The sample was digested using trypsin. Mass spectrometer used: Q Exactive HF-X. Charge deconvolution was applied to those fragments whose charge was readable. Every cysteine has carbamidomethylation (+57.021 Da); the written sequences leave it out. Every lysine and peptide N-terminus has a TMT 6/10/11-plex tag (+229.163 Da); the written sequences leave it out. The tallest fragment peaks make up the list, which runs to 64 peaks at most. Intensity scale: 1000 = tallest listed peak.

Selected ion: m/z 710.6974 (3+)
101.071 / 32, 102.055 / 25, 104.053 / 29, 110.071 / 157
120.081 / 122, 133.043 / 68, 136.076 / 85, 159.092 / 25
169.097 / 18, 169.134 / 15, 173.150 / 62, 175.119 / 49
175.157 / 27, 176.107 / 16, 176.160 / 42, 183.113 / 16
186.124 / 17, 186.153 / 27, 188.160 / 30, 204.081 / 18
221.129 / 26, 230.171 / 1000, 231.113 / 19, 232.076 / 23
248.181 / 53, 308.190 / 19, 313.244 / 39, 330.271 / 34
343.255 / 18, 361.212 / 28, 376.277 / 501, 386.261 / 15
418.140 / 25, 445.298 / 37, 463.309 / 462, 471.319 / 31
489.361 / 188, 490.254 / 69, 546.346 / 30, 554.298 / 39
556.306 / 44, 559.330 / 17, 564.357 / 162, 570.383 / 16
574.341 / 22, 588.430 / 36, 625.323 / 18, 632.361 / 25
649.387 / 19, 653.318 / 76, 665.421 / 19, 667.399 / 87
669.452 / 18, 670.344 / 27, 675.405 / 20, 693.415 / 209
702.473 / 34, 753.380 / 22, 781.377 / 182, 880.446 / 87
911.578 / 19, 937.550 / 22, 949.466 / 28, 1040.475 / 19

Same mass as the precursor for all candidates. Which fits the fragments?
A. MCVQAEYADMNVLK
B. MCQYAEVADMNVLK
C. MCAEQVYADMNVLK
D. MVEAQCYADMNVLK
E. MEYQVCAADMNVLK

Answer: E (MEYQVCAADMNVLK). Matched b and y ions per candidate: 5 for A, 5 for B, 5 for C, 5 for D and 10 for E.

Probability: 99%
Assignments: 101.071 = Q immonium; 102.055 = E immonium; 104.053 = M immonium; 133.043 = C(cam) immonium; 136.076 = Y immonium; 230.171 = whole tag; 361.212 = b1; 376.277 = y1; 418.140 = int. CAAD; 489.361 = y2; 490.254 = b2; 588.430 = y3; 625.323 = a3; 653.318 = b3; 702.473 = y4; 753.380 = a4; 781.377 = b4; 880.446 = b5; 1040.475 = b6